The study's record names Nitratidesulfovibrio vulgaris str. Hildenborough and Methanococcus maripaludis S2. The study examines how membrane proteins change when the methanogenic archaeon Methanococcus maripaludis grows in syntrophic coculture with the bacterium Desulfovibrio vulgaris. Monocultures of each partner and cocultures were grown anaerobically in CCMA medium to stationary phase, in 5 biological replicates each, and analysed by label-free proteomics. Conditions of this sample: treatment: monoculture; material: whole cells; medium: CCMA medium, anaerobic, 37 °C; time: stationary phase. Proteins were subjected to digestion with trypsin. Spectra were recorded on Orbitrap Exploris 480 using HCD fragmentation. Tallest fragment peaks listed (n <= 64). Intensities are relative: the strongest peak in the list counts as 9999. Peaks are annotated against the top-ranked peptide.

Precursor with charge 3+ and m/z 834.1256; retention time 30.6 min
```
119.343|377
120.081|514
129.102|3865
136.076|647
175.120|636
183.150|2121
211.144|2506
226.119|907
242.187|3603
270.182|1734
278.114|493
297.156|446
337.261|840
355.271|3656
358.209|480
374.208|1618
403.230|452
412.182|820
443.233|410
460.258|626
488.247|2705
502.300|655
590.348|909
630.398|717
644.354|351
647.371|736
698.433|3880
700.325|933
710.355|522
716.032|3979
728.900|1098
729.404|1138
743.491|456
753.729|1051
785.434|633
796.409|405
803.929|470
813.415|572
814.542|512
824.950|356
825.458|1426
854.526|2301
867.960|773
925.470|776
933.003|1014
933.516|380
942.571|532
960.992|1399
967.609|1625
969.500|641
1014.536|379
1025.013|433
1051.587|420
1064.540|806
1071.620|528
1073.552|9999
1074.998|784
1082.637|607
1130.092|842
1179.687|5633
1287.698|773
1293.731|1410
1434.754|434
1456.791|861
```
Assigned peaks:
ion	m/z
y1	175.120
y3	403.230
y4	502.300
y5	630.398
y6	743.491
y8	942.571
y9	1071.620
y11	1287.698
y11²⁺	644.354
y12	1434.754
y14²⁺	803.929
y16²⁺	867.960
y17²⁺	925.470
y18²⁺	960.992
y19²⁺	1025.013
y20²⁺	1073.552
y20³⁺	716.032
y21²⁺	1130.092
y21³⁺	753.729
b2	242.187
b3	355.271
y20-H2O²⁺	1064.540
b3-H2O	337.261
internal-PQA	297.156
internal-PQAD	412.182
Imm-F	120.081
Proposed peptide: LKIPQADGATAFSEEQALKVVER (prob. 99%)
Chemical formula: C110H182N30O36 | Theoretical neutral mass: 2499.3333 Da | Share of listed intensity explained: 43% | From protein: Carbamoyl phosphate synthase large chain (carB, Q6LYH8) | Species: Methanococcus maripaludis | Precursor neutral mass: 2499.355 Da